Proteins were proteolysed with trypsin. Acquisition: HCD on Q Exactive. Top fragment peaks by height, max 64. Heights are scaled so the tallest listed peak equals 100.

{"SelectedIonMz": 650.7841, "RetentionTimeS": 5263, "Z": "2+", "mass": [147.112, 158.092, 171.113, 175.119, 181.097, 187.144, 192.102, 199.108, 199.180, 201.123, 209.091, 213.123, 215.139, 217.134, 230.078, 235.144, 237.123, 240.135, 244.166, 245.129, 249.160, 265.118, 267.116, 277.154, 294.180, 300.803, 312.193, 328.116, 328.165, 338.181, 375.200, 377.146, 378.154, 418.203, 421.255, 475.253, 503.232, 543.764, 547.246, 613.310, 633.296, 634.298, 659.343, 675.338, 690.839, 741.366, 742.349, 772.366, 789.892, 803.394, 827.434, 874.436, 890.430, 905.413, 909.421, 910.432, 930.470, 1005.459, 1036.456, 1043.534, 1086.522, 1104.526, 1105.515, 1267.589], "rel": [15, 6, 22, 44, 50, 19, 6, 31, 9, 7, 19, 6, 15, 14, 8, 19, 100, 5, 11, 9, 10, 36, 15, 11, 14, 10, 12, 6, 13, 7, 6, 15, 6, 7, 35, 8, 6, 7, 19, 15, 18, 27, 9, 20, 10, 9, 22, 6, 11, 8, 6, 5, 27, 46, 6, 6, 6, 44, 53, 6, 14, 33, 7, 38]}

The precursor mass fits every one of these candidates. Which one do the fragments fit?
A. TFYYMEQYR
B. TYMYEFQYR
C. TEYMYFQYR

The peptide is TYMYEFQYR (B). The matched b and y ions number 2 for A, 7 for B and 3 for C.

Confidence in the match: 99%
Ion assignments:
mz,ion
158.092,y_1-17
175.119,y_1
237.123,a_2
265.118,b_2
338.181,y_2
613.310,y_4
742.349,y_5
905.413,y_6
1036.456,y_7